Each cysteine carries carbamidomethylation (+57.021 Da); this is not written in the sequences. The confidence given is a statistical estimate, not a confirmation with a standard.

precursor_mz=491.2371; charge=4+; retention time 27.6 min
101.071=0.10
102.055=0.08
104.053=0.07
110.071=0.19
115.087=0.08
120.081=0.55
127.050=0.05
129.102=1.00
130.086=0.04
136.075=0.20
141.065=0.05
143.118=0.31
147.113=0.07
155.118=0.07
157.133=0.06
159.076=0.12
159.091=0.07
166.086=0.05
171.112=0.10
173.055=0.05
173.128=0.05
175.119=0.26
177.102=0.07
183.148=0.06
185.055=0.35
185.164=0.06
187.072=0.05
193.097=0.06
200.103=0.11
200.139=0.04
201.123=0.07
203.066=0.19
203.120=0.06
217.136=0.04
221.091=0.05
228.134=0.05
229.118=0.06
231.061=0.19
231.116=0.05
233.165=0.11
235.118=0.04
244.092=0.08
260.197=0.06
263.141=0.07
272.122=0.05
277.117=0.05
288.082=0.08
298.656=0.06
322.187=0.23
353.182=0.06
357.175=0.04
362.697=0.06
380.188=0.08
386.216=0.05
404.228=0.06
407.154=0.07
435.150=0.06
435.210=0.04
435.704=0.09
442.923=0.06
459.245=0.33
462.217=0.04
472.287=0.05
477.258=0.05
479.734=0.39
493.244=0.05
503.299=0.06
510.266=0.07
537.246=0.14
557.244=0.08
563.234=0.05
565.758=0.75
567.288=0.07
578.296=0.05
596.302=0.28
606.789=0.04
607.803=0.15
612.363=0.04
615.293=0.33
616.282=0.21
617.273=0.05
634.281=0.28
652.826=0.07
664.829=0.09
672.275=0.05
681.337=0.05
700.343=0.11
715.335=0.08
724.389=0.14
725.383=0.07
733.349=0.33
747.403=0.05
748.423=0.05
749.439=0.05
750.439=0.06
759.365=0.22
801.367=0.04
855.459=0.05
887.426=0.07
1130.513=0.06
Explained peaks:
mz,ion
175.119,y1
322.187,y2
459.245,y3
596.302,y4
298.656,y4²⁺
759.365,y5
380.188,y5²⁺
887.426,y6
479.734,y7²⁺
537.246,y8²⁺
1130.513,y9
565.758,y9²⁺
615.293,y10²⁺
664.829,y11²⁺
700.343,y12²⁺
231.061,b2
288.082,b3
435.150,b4
634.281,b6
733.349,b7
578.296,y4-H2O
435.704,y6-NH3²⁺
557.244,y9-NH3²⁺
715.335,b7-H2O
203.066,a2
407.154,a4
143.118,internal-AV-CO
159.076,internal-DA-CO
171.112,internal-AV
173.055,internal-DG
187.072,internal-DA
200.103,internal-AQ
200.139,internal-KA
244.092,internal-GDA
272.122,internal-VGD
404.228,internal-GFKA
101.071,imm. Q
110.071,imm. H
120.081,imm. F
136.075,imm. Y
Match: DDGFKAVVGDAQYHHFR, probability 99%
Mods: none | Theoretical neutral mass: 1960.9180 Da | Mass error: +0.7 ppm | Bonds covered: 15 of 16 | Protein match: Galectin-7 (LGALS7, P47929) | Location: 95-111 | Species: Homo sapiens | Observed mass: 1960.919 Da

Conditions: Organism(s): Homo sapiens. Fragmentation mode: HCD.